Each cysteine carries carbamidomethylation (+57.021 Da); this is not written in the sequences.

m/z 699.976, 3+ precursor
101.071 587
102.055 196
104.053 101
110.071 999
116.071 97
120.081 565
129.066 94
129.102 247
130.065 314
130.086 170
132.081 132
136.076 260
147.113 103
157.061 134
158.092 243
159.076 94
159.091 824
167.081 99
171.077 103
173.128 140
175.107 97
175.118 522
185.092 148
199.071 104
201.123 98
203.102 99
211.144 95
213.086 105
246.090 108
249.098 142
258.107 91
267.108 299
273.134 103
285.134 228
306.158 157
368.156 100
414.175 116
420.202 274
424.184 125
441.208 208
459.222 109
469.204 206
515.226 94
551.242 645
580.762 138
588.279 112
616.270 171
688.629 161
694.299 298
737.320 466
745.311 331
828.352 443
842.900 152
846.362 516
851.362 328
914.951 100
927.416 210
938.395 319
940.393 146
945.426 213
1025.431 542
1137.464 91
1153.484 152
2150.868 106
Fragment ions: 175.12 is y1 +R, 306.16 is y2 +M, 420.20 is y3 +N, 551.24 is y4 +M, 737.32 is y5 +W, 851.36 is y6 +N, 938.40 is y7 +S, 1025.43 is y8 +S, 1153.48 is y9 +Q, 203.10 is b2 +TT, 469.20 is b4 +EH, 616.27 is b5 +F, 745.31 is b6 +E, 846.36 is b7 +T, 945.43 is b8 +V, 580.76 is b10^2 +QS, 158.09 is y1-NH3, 185.09 is b2-H2O, 828.35 is b7-H2O, 927.42 is b8-H2O, 175.11 is a2, 441.21 is a4, 588.28 is a5, 694.30 is prec-NH3^3, 173.13 is TV-CO internal, 201.12 is TV internal, 246.09 is MN internal, 249.10 is EH-H2O internal, 267.11 is EH internal, 285.13 is HF internal, 368.16 is TEH internal, 414.18 is EHF internal, 515.23 is TEHF internal, 101.07 is imm Q, 102.06 is imm E, 104.05 is imm M, 110.07 is imm H, 120.08 is imm F, 159.09 is imm W
Best hit: TTEHFETVQSSNWMNMR
Confidence: very high
Also possible: none
Molecular formula: C88H132N26O30S2
Calculated mass: 2096.9044 Da
Bond coverage: 14 of 16
Protein match: Glutamate--cysteine ligase (bma-gcs-1, A0A158T1F1)
Position in protein: 401-417
Protein's organism: Brugia malayi
Stretches of unproven order: E3-H4

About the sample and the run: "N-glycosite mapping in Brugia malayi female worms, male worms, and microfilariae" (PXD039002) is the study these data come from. Sample source (organism): Brugia malayi. The digest was prepared with trypsin. The experiment used Q Exactive as its mass spectrometer.